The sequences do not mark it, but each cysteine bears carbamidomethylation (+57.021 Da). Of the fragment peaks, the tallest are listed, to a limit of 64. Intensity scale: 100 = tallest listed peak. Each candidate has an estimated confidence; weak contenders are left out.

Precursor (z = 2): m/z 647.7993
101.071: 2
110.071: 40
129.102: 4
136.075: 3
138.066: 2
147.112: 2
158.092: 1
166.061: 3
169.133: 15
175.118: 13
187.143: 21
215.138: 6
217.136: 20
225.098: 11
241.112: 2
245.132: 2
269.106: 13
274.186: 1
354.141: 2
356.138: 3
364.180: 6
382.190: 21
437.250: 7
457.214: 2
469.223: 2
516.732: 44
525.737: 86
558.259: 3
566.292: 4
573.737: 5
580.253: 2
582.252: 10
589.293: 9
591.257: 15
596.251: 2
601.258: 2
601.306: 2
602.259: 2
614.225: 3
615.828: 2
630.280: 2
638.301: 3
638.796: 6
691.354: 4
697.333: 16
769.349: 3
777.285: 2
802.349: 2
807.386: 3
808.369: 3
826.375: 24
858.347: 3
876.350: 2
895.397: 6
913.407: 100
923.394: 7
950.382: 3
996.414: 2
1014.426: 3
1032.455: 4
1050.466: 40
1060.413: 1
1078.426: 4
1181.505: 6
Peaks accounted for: 110.071 -> imm(H), 136.075 -> imm(Y), 158.092 -> y1-NH3, 175.118 -> y1, 217.136 -> a2, 225.098 -> HS internal, 241.112 -> MH-CO internal, 245.132 -> b2, 269.106 -> MH internal, 274.186 -> y2, 354.141 -> HSE internal, 356.138 -> MHS internal, 364.180 -> b3-H2O, 382.190 -> b3, 437.250 -> y3, 469.223 -> b4, 516.732 -> y8-H2O++, 525.737 -> y8++, 566.292 -> y4, 580.253 -> b5-H2O, 582.252 -> y9-H2O++, 591.257 -> y9++, 638.796 -> precursor-H2O++, 697.333 -> y5, 808.369 -> y6-H2O, 826.375 -> y6, 858.347 -> b7, 895.397 -> y7-H2O, 913.407 -> y7, 1032.455 -> y8-H2O, 1050.466 -> y8, 1181.505 -> y9
Best match: IMHSEMEYVR
P(correct): 0.99
Other possibilities: -
Elemental formula: C55H87N15O17S2
Calculated monoisotopic mass: 1293.5846 Da
Mass error: -0.4 ppm
Bonds covered: 9 of 9
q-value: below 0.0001
Neutral mass: 1293.584 Da
Order not shown by the fragments: none

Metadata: Species of origin: Prevotella intermedia ATCC 25611 = DSM 20706. Sample conditions: strain: ATCC 25611. Digestion protease: trypsin. Acquired on Orbitrap Fusion Lumos.